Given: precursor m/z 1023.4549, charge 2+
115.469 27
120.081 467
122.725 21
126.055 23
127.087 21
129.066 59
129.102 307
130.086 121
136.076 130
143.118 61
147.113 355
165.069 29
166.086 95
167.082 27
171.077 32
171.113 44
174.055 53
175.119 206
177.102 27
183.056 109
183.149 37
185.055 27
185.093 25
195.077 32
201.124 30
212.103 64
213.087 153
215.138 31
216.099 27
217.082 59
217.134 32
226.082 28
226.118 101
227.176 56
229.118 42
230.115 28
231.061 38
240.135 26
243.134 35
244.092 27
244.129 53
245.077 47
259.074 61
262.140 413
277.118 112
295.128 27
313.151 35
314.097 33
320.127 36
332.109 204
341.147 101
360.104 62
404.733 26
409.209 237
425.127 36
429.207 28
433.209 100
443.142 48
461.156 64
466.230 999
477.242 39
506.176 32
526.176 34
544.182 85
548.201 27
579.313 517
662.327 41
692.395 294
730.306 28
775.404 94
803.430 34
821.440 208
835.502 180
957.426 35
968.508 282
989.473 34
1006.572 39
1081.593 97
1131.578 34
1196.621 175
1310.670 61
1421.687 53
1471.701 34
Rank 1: TN[Deamidated]DEM[Oxidation]QNDLFELLGFDK
Reliability: high
Other candidates: none in contention
Modified residues: deamidation on N2 and oxidation on M5 | Molecular formula: C88H132N20O34S | Calculated mass: 2044.8936 Da | Bonds covered: 14 of 16 | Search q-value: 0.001 | Measured neutral mass: 2044.895 Da | Order not shown by the fragments: T1-N2, M5-Q6
Labelled peaks: [(120.081, "imm. F"), (129.102, "y1-H2O+"), (130.086, "y1-NH3+"), (143.118, "int. LG-CO"), (147.113, "y1+"), (171.113, "int. LG"), (201.124, "int. DL-CO"), (215.138, "int. EL-CO"), (217.082, "b2+"), (227.176, "int. LL"), (229.118, "int. DL"), (231.061, "int. N[Deamidated]D"), (243.134, "int. EL"), (244.129, "y2-H2O+"), (245.077, "int. DE"), (262.140, "y2+"), (277.118, "int. FE"), (314.097, "b3-H2O+"), (320.127, "int. GFD"), (332.109, "b3+"), (360.104, "int. N[Deamidated]DE"), (409.209, "y3+"), (433.209, "int. LGFD"), (443.142, "b4-H2O+"), (461.156, "b4+"), (466.230, "y4+"), (579.313, "y5+"), (692.395, "y6+"), (803.430, "y7-H2O+"), (821.440, "y7+"), (968.508, "y8+"), (1081.593, "y9+"), (1196.621, "y10+"), (1310.670, "y11+"), (1421.687, "y12-NH3+")]

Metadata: Species in the dataset: Spodoptera frugiperda and Trichoplusia ni. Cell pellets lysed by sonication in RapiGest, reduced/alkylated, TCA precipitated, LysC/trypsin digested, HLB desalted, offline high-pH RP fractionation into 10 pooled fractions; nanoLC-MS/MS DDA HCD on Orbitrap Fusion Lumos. The sample: strain: Sf21; material: cells; extract: tryptic peptides, high pH reversed-phase prefractionated; method: MaxQuant Andromeda peak list, HCD FTMS. Cleaved with trypsin. The peak lists were processed by MaxQuant, which moves fragments of known charge to their 1+ m/z.